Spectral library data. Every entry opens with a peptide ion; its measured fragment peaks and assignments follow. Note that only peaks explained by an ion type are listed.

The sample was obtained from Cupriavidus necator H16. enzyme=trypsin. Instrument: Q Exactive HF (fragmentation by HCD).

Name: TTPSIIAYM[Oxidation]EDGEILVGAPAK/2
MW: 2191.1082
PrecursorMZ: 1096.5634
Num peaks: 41
157.097 9 int. VG
175.108 7 a2+
185.092 31 b2-H2O+
185.128 7 int. IA
203.103 12 b2+
218.150 7 y2+
270.181 16 int. LVG
282.145 6 b3-H2O+
298.176 62 y3-NH3+
315.203 100 y3+
369.177 20 b4-H2O+
369.214 9 y4-NH3+
383.265 23 int. ILVG
386.239 14 y4+
387.186 8 b4+
411.260 36 int. PSII
443.261 92 y5+
482.261 34 b5-H2O+
482.298 20 int. PSIIA
500.272 12 b5+
542.335 30 y6+
595.345 18 b6-H2O+
613.356 9 b6+
645.360 10 int. PSIIAY
655.414 31 y7+
666.382 16 b7-H2O+
768.496 14 y8+
829.446 6 b8-H2O+
954.562 30 y10+
963.519 7 y19-CH4SO++
995.515 28 y19++
1069.591 24 y11+
1198.633 38 y12+
1281.673 20 y13-CH4SO+
1345.668 40 y13+
1444.734 27 y14-CH4SO+
1508.730 65 y14+
1515.770 35 y15-CH4SO+
1579.767 85 y15+
1628.855 20 y16-CH4SO+
1692.853 41 y16+
ID confidence: firm, 99%

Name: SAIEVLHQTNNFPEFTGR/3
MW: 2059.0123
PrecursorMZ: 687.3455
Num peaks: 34
159.076 8 b2+
175.119 3 y1+
199.108 3 int. PE-CO
215.139 4 int. IE-CO
227.103 4 int. PE
232.140 3 y2+
243.134 6 int. IE
251.150 3 int. LH
272.160 8 b3+
333.188 3 y3+
353.679 18 y6++
401.203 6 b4+
480.257 14 y4+
500.272 8 b5+
604.307 4 b11++
609.298 11 y5+
677.843 3 b12++
706.352 100 y6+
724.339 4 y12++
750.416 3 b7+
853.420 7 y7+
855.413 3 b15-H2O++
886.426 5 y15-NH3++
894.936 5 y15++
895.438 5 y15++ isotope
942.966 3 y16-NH3++
967.461 4 y8+
979.527 3 b9+
1093.566 6 b10+
1182.552 4 y10+
1207.607 11 b11+
1293.594 3 y11-NH3+
1310.610 4 y11+
1354.677 4 b12+
ID confidence: firm, 99%

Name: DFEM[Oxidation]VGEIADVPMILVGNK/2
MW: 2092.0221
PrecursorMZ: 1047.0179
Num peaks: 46
147.113 6 y1+
215.139 7 int. EI-CO
219.116 11 int. M[Oxidation]V-CO
229.101 6 int. PM
235.108 23 a2+
243.134 7 int. EI
247.111 9 int. M[Oxidation]V
259.075 11 int. EM[Oxidation]-H2O
261.156 6 y2+
263.103 20 b2+
277.085 35 int. EM[Oxidation]
286.140 6 int. VGE
318.177 39 y3+
342.184 11 int. PMI
358.143 8 int. EM[Oxidation]V-H2O
376.153 7 int. EM[Oxidation]V
392.145 44 b3+
417.245 31 y4+
424.154 11 int. FEM[Oxidation]
433.174 9 int. EM[Oxidation]VG
455.269 14 int. PMIL
521.170 8 b4-H2O+
530.330 39 y5+
539.181 69 b4+
554.338 12 int. PMILV
574.251 8 b5-CH4SO+
610.255 13 a5+
631.271 7 b6-CH4SO+
638.249 21 b5+
643.415 11 y6+
695.269 10 b6+
760.314 11 b7-CH4SO+
806.305 5 b7-H2O+
824.312 22 b7+
854.486 7 y8-NH3+
871.507 100 y8+
873.400 5 b8-CH4SO+
937.397 11 b8+
970.575 31 y9+
1085.602 36 y10+
1156.640 75 y11+
1398.765 13 y13+
1438.774 6 y14-NH3+
1455.788 60 y14+
1554.858 15 y15+
1637.899 9 y16-CH4SO+
ID confidence: firm, 99%

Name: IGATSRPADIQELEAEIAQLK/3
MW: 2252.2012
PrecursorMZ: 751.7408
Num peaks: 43
169.097 14 int. PA
171.113 42 b2+
200.103 11 int. AQ
201.087 9 int. EA
215.139 20 int. EL-CO
229.119 9 int. DI
242.150 24 b3+
243.134 22 int. EL
258.109 17 int. QE
260.197 19 y2+
313.187 13 int. IAQ
314.171 12 int. LEA
371.192 12 int. IQE
371.229 12 y3-NH3+
388.255 20 y3+
435.228 17 b9++
459.293 45 y4+
555.800 32 b11++
572.377 36 y5+
586.329 23 b6+
611.316 9 b12-H2O++
611.811 11 b12-NH3++
620.320 59 b12++
627.341 13 y11-H2O++
676.863 10 b13++
701.419 46 y6+
741.382 17 b14++
772.456 96 y7+
869.448 100 b9+
883.488 13 y8-H2O+
901.499 99 y8+
956.014 10 y17++
982.532 64 b10+
997.507 26 b19++
1006.539 15 y18++
1014.583 52 y9+
1042.055 10 y19++
1042.557 16 y19++ isotope
1062.057 14 y20-NH3++
1070.567 41 y20++
1110.590 35 b11+
1143.626 44 y10+
1239.633 51 b12+
ID confidence: firm, 99%

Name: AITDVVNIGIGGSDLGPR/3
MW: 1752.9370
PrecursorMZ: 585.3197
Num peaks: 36
143.118 12 int. IG-CO
157.134 51 a2+
171.113 7 int. IG
175.119 4 y1+
185.129 21 b2+
200.139 5 int. NI-CO
214.119 5 int. VN
217.082 4 int. TD
228.135 10 int. NI
255.148 6 y2-NH3+
272.175 11 y2+
285.156 3 int. NIG
286.176 3 b3+
312.169 3 y3-NH3+
316.150 9 int. TDV
329.194 13 y3+
341.219 4 int. IGIG
401.204 5 b4+
415.218 4 int. TDVV
442.278 24 y4+
500.272 9 b5+
557.303 6 y5+
599.341 5 b6+
644.337 5 y6+
695.375 3 b7-H2O+
696.361 3 b7-NH3+
701.358 23 y7+
713.385 9 b7+
758.380 100 y8+
865.481 3 b9-H2O+
866.467 3 b9-NH3+
871.464 15 y9+
883.489 5 b9+
928.485 42 y10+
1041.572 5 y11+
1155.615 7 y12+
ID confidence: firm, 99%

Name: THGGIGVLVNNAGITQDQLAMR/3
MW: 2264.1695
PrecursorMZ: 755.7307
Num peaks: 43
175.119 16 y1+
185.165 8 int. VL-CO
186.088 4 int. NA
195.088 4 int. HG
213.160 7 int. VL
214.119 6 int. VN
229.093 10 int. NN
230.113 6 int. TQ
239.114 14 b2+
270.181 4 int. IGV
300.130 6 int. NNA
306.159 12 y2+
377.197 14 y3+
417.745 6 b9++
466.241 8 b5+
481.739 6 y8++
490.281 8 y4+
523.265 8 b6+
531.789 12 b11++
567.307 15 b12++
587.308 3 b13-NH3++
594.337 6 a7+
618.340 21 y5+
622.331 40 b7+
707.422 4 a8+
733.367 29 y6+
735.418 42 b8+
834.484 27 b9+
844.400 4 y7-NH3+
861.426 29 y7+
945.450 3 y8-NH3+
948.529 12 b10+
962.473 100 y8+
1062.572 6 b11+
1075.559 14 y9+
1115.558 4 y10-NH3+
1132.579 69 y10+
1173.603 8 b13-NH3+
1190.630 22 b13+
1203.616 15 y11+
1303.716 5 b14+
1317.666 6 y12+
1431.700 8 y13+
ID confidence: firm, 99%